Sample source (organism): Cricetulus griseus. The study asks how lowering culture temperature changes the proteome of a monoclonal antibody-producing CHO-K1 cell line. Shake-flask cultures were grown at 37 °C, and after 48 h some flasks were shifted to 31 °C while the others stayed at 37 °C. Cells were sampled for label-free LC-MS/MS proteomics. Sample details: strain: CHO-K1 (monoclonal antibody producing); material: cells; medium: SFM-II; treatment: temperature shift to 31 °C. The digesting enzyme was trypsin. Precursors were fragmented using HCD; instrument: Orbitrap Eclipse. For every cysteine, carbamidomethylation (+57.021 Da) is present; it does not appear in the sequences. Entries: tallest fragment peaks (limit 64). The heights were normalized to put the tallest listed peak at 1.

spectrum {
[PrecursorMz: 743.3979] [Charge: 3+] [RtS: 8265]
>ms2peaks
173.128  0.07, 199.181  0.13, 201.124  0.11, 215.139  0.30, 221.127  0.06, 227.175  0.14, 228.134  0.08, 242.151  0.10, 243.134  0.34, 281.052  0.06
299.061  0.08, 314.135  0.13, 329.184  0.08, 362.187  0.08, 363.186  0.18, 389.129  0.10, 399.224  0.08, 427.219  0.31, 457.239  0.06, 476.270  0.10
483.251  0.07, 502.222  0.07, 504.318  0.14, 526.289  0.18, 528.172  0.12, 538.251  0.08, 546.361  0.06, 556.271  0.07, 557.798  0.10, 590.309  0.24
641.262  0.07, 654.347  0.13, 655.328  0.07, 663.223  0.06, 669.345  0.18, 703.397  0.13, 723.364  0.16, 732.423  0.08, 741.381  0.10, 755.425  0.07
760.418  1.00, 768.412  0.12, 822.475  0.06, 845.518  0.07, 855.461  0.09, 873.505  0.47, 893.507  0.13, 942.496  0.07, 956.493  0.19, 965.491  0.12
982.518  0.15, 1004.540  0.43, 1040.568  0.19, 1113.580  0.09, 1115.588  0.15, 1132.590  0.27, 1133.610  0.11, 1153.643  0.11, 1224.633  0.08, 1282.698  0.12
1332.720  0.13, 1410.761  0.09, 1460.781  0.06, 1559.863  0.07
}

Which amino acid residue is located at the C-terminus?
Lysine (K).

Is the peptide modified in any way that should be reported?
The answer is no.

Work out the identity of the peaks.
363.186,y3 +SEK
476.270,y4 +L
590.309,y5 +N
703.397,y6 +L
760.418,y7 +G
873.505,y8 +L
1004.540,y9 +M
1132.590,y10 +Q
1332.720,y12 +SL
1460.781,y13 +Q
1559.863,y14 +V
243.134,b2 +IE
427.219,b4 +PS
669.345,b6 +EI
768.412,b7 +V
1224.633,b11
1115.588,y10-NH3
557.798,y10-H2O²⁺
538.251,b5-H2O
965.491,b9-H2O
215.139,a2
399.224,a4
173.128,int(SL-CO)
201.124,int(SL)
228.134,int(VQ)
242.151,int(LQ)
314.135,int(EPS)
329.184,int(QSL)
457.239,int(QSLQ)
526.289,int(PSEIV)
654.347,int(PSEIVQ)

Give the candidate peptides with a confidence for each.
IEPSEIVQSLQMLGLNLSEK 0.99

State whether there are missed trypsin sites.
Missed cleavages: none.

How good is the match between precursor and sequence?
The theoretical m/z is 743.3996, which gives an error of -2.3 ppm.

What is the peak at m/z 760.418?
That peak, m/z 760.418, is y7: the last 7 residues (GLNLSEK), charge 1+.